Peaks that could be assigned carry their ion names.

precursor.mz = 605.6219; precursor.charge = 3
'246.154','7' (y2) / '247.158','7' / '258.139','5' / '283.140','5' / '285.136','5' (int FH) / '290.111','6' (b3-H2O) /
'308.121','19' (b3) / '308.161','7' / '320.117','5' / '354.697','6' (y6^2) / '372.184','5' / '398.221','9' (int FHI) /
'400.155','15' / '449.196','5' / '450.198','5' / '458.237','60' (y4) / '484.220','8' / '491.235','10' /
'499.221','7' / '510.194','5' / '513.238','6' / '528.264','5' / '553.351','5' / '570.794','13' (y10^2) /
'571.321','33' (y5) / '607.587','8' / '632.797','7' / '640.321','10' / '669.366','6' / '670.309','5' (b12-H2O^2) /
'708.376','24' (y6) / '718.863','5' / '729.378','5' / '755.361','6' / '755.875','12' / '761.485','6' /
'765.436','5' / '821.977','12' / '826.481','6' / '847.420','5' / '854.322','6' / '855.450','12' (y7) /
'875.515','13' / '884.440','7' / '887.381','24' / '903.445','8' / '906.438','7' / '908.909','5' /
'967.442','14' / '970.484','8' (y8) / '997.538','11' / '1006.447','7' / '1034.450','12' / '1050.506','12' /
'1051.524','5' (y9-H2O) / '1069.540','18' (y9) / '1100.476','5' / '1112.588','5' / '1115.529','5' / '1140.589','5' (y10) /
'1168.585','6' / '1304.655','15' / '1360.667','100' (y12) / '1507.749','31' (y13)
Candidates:
#1 GSYFGYAVDFHIPDAR, 0.99
Formula: C85H115N21O24 | Precursor mass error: +0.8 ppm | Explained intensity: 51% | Protein: Integrin alpha-8 (ITGA8, P53708) | Protein positions: 54-69

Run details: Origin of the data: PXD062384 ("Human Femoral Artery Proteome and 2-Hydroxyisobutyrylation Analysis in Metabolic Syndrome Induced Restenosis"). The analysed material came from Homo sapiens. Proteins were subjected to digestion with trypsin. MS used: timsTOF Pro. Charge deconvolution was applied to those fragments whose charge was readable.